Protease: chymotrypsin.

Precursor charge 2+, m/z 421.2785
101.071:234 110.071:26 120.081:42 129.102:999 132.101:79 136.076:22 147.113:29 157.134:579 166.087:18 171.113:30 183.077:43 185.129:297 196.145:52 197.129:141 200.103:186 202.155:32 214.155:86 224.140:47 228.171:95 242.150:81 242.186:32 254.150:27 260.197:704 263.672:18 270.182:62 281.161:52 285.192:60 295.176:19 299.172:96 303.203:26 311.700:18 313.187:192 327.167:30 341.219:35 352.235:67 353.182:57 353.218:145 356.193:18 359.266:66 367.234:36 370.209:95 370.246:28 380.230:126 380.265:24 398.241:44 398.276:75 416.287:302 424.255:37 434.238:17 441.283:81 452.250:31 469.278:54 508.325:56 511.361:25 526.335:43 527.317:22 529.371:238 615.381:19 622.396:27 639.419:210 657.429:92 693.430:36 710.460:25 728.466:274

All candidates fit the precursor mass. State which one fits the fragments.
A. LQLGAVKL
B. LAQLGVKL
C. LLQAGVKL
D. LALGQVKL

Answer: B

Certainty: 99%
Fragment matches:
260.20 y2
157.13 a2
416.29 y4
185.13 b2
728.47 y7
529.37 y5
101.07 imm(Q)
313.19 b3
200.10 AQ internal
299.17 QLG internal
370.21 AQLG internal
228.17 VK internal
657.43 y6
214.16 QL-CO internal
242.15 QL internal
132.10 y1
398.28 y4-H2O
359.27 y3
270.18 LGV internal
285.19 a3
398.24 QLGV internal
693.43 b7-NH3
242.19 y2-H2O
171.11 LG internal
710.46 b7
295.18 b3-H2O